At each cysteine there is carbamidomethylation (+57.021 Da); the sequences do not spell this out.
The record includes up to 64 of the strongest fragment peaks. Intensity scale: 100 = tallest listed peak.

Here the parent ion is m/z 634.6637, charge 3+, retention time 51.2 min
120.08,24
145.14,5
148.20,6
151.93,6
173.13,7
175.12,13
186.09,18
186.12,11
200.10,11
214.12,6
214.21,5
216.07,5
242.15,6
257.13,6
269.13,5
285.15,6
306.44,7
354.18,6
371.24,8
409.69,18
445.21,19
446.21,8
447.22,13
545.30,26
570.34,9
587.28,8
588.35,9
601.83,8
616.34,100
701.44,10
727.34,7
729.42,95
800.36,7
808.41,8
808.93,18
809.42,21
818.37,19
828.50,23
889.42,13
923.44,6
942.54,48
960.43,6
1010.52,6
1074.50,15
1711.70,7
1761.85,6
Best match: ISVM[Oxidation]GGEQAANVLAQIT[Formyl]R
Certainty: fairly confident, 85%
Modifications: oxidation on M4 and formylation on T17 | Chemical formula: C79H136N24O28S | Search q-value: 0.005 | Observed mass: 1900.969 Da | Order not shown by the fragments: I1-M4, G5-Q8, Q15-T17
Peak annotations: 175.12 -> y1, 545.30 -> y4, 616.34 -> y5, 729.42 -> y6, 828.50 -> y7, 942.54 -> y8, 447.22 -> b4, 818.37 -> b8, 889.42 -> b9, 960.43 -> b10, 1074.50 -> b11, 800.36 -> b8-H2O, 173.13 -> a2, 186.09 -> AN internal, 186.12 -> NV-CO internal, 200.10 -> QA internal, 214.12 -> NV internal, 242.15 -> QI internal, 257.13 -> AAN internal, 285.15 -> ANV internal

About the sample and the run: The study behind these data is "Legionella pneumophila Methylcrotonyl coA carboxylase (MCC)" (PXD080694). Species listed for the study: Legionella pneumophila subsp. pneumophila and Legionella pneumophila subsp. pneumophila str. Philadelphia 1. The sample: strain: Philadelphia 1 (ATCC 33152); extract: StrepXT affinity purification, SDS-PAGE gel band. Proteins were cut into peptides with trypsin. What were the spectra measured on? Orbitrap Exploris 240.